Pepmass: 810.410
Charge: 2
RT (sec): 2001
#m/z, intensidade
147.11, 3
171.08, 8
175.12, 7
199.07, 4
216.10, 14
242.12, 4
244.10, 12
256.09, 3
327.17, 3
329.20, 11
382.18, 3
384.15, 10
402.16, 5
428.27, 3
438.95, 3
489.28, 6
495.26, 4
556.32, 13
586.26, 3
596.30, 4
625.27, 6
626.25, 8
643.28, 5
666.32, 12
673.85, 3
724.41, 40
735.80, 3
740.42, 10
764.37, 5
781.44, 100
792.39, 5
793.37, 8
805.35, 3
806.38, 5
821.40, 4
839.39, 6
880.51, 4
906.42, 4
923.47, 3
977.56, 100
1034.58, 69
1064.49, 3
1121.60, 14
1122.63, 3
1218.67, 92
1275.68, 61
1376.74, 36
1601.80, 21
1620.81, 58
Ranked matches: {"(+57.02)-GETGPSGPVGPAGAVGPR": 0.50, "GE(+57.02)TGPSGPVGPAGAVGPR": 0.15}
The doubt is over which residue is modified.
Neutral mass: 1618.805 Da
Ion assignments under the best match: 175.12 = y1, 216.10 = a2, 242.12 = internal-GPS, 244.10 = b2, 329.20 = y3, 384.15 = b4-H2O, 402.16 = b4, 428.27 = y4, 489.28 = y11++, 495.26 = internal-PSGPVG, 556.32 = y6, 724.41 = y8, 781.44 = y9, 839.39 = b9, 880.51 = y10, 977.56 = y11, 1034.58 = y12, 1218.67 = y14, 1275.68 = y15, 1376.74 = y16

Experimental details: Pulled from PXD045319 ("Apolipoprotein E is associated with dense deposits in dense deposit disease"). The sample under study is from Homo sapiens. Experimental condition: material: laser-microdissected glomeruli (FFPE kidney biopsy); clinical group: C3 glomerulonephritis. The peptides result from digestion with trypsin.